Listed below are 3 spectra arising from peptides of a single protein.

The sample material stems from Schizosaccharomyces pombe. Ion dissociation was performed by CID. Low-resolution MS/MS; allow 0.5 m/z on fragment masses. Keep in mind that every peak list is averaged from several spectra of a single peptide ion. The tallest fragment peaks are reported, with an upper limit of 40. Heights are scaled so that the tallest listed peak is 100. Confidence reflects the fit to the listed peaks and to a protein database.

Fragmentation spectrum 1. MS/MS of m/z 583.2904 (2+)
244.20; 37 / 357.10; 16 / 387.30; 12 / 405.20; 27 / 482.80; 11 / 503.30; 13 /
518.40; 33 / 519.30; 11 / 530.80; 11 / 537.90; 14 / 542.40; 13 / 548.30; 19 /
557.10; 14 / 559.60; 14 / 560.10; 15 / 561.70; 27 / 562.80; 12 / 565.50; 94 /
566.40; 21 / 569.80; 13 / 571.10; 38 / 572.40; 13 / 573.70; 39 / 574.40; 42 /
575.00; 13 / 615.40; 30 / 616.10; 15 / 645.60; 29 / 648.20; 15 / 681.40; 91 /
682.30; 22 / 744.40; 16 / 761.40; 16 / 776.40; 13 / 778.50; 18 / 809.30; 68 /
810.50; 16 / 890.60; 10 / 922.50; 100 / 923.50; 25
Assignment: DQLQYLEEK
Chance of being right: 0.99
Other possibilities: none in contention
Peak assignments:
244.20	b2
357.10	b3
405.20	y3
518.40	y4
519.30	y4 isotope
574.40	precursor-H2O++
648.20	b5
681.40	y5
682.30	y5 isotope
744.40	b6-NH3
761.40	b6
809.30	y6
890.60	b7
922.50	y7
923.50	y7 isotope

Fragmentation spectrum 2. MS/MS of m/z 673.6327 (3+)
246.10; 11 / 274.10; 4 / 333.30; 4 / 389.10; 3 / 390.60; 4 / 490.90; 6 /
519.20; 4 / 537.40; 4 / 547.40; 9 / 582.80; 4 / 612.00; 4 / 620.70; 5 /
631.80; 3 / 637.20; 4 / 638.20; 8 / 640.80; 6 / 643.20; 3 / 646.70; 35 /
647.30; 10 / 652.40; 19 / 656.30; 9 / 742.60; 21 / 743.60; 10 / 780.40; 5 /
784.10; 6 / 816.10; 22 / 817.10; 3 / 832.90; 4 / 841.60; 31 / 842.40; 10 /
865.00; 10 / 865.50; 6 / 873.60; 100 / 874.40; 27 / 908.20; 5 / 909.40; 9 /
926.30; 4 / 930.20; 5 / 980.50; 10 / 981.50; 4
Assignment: C(cam)LDM(ox)FNEIAEDKENFK
Chance of being right: 0.99
Other possibilities: none in contention
Peak assignments:
246.10	a2
274.10	b2
389.10	b3
490.90	y8++
537.40	y4
547.40	y9++
582.80	y14+++
647.30	y5-H2O
742.60	y12++
780.40	y6
816.10	y13++
873.60	y14++
909.40	y7
926.30	b7
930.20	y15++
980.50	y8
981.50	y8 isotope

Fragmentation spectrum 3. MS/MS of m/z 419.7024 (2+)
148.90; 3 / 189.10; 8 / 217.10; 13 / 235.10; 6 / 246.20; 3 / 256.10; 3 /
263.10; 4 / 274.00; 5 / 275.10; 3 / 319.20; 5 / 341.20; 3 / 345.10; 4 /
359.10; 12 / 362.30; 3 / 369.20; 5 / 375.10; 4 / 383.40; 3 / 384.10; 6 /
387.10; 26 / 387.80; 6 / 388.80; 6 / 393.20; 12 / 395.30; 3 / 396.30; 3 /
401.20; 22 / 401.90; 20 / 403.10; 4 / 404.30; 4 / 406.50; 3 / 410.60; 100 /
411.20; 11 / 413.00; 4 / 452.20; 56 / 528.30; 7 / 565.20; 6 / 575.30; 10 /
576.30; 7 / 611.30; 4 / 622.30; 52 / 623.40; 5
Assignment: DTGIGM(ox)TK
Chance of being right: 0.99
Other possibilities: none in contention
Peak assignments:
189.10	a2
217.10	b2
256.10	b3-H2O
274.00	b3
359.10	a4
369.20	b4-H2O
387.10	b4
410.60	precursor-H2O++
452.20	y4
565.20	y5
622.30	y6
623.40	y6 isotope

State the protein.
Heat shock protein 90 homolog (swo1, P41887).

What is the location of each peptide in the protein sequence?
DTGIGMTK (80-87), DQLQYLEEK (181-189), CLDMFNEIAEDKENFK (395-410).

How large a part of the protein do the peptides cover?
33 of the 704 residues, or 5%.